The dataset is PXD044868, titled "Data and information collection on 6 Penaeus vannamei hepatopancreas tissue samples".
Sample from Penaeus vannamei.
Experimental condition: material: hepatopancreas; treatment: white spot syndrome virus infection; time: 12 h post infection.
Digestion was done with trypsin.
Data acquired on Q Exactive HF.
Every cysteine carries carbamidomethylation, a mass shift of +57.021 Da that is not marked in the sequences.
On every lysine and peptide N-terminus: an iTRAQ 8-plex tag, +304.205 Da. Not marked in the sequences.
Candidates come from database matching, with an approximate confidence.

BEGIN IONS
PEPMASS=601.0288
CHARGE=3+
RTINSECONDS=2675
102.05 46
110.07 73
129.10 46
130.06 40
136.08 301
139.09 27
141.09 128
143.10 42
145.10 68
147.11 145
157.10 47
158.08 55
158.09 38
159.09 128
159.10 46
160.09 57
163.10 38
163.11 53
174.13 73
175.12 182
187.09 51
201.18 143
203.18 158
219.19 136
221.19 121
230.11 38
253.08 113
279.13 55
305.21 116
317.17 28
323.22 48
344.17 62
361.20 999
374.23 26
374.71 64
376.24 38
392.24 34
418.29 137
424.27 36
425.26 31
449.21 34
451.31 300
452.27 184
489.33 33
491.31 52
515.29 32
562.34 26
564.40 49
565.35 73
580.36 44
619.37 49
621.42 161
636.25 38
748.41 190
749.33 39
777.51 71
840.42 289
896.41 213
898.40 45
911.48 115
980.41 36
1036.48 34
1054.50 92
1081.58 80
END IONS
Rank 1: SVQEYLGVGLK
Probability correct: 0.99
Elemental formula: C68[13C]14H137N19[15N]2O23; Theoretical neutral mass: 1800.0607 Da; Precursor mass error: +2.2 ppm; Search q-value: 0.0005; Neutral mass: 1800.065 Da
Fragment assignments: 451.31 y1, 564.40 y2, 621.42 y3, 777.51 y5, 392.24 b1, 491.31 b2, 619.37 b3, 748.41 b4, 911.48 b5, 1081.58 b7, 102.05 E immonium, 136.08 Y immonium, 305.21 cleaved tag